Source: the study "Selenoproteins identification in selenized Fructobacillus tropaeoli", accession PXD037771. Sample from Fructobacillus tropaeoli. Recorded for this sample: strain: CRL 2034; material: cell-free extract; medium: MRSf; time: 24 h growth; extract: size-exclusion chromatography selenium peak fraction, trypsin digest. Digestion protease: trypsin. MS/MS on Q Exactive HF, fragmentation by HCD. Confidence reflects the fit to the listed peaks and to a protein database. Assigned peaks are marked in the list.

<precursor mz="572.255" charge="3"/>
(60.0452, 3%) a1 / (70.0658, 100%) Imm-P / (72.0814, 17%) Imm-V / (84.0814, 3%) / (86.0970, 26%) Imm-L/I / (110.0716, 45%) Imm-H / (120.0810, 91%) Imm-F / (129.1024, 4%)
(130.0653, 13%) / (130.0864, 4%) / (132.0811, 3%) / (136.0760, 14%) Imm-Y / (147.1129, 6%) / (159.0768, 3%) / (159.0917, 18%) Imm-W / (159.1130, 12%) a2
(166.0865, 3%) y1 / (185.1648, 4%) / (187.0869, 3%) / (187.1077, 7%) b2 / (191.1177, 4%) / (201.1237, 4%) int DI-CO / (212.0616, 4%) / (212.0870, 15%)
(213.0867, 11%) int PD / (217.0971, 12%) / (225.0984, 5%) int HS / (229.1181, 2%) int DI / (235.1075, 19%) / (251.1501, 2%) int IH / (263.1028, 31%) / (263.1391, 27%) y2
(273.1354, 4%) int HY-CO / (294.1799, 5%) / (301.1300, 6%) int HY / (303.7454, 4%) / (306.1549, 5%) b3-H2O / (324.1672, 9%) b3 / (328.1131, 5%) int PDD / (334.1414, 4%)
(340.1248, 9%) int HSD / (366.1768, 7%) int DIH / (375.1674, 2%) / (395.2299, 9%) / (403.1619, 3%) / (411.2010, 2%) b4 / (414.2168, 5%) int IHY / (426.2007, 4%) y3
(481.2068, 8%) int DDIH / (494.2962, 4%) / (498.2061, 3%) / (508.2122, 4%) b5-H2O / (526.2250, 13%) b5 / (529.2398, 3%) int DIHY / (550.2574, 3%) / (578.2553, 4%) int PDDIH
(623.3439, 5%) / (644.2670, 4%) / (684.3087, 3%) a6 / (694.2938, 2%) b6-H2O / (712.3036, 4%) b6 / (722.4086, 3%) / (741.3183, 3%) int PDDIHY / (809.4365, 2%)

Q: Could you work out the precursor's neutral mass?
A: Result 1713.743 Da; calc: (m/z − 1.00728) × 3.

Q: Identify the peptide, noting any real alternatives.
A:
1. SVHSDWPDDIHYPF (99%)

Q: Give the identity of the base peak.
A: m/z 70.0658, ion Imm-P, the immonium ion of proline.